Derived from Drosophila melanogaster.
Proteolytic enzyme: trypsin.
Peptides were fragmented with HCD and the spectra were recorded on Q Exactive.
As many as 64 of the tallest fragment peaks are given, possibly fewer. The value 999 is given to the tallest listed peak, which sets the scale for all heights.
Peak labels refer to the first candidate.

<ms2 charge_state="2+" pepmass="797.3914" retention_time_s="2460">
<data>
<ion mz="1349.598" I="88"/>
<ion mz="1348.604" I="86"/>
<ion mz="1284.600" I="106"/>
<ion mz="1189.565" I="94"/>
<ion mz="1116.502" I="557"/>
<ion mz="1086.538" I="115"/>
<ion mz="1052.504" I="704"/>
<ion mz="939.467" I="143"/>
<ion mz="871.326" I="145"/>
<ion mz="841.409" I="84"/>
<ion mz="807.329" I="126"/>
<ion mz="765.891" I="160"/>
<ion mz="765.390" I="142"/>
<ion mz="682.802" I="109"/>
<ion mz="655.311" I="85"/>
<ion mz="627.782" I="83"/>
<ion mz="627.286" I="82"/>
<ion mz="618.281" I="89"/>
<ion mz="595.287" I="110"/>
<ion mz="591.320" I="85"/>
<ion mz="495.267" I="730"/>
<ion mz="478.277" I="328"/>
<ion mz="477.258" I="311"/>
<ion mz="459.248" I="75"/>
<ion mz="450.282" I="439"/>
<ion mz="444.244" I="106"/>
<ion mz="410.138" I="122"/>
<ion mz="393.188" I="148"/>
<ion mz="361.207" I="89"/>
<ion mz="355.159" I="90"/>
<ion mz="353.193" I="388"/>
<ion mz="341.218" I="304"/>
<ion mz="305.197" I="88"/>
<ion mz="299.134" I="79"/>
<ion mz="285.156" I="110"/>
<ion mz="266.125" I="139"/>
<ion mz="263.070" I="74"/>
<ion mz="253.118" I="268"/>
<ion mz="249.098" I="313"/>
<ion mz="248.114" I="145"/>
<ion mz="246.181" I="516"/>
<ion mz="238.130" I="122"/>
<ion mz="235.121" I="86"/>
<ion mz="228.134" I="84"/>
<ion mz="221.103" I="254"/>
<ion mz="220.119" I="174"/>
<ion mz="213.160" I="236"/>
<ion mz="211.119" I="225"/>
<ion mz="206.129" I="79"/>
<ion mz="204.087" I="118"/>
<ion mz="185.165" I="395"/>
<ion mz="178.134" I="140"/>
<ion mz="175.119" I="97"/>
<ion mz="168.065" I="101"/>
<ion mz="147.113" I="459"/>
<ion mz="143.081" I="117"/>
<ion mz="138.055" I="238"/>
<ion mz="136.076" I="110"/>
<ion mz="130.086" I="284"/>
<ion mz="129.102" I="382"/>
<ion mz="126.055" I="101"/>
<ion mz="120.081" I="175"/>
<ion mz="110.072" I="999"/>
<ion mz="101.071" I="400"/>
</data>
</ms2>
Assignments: {"y_1 +K": 147.11, "y_2 +V": 246.18, "y_3 +D": 361.21, "y_5 +FM[+15.9949]": 655.31, "y_9": 1116.50, "y_10^2 +H": 627.29, "b_2 +LV": 213.16, "b_3 +Q": 341.22, "b_4 +H": 478.28, "b_8": 939.47, "b_9 +F": 1086.54, "b_11 +M[+15.9949]D": 1348.60, "y_1-18": 129.10, "y_1-17": 130.09, "y_4-64": 444.24, "y_7-64": 841.41, "y_9-64": 1052.50, "y_10-64": 1189.57, "y_10-64^2": 595.29, "y_10-18^2": 618.28, "y_11-17^2": 682.80, "b_11-64": 1284.60, "a_2": 185.17, "a_4": 450.28, "precursor-64^2": 765.39, "int(PNS)": 299.13, "int(FM[+15.9949]D)": 410.14, "Imm-Q": 101.07, "Imm-H": 110.07, "Imm-F": 120.08, "Imm-Y": 136.08, "y_10^2 M+1": 627.78, "precursor-64^2 M+1": 765.89, "b_11 M+1": 1349.60}
Likeliest peptide: LVQHPNSYFM[+15.9949]DVK (confident)
Molecular formula: C72H108N18O21S; Calculated monoisotopic mass: 1592.7657 Da; Share of listed intensity explained: 61%; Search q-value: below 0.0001; Organism: Drosophila melanogaster; Measured neutral mass: 1592.768 Da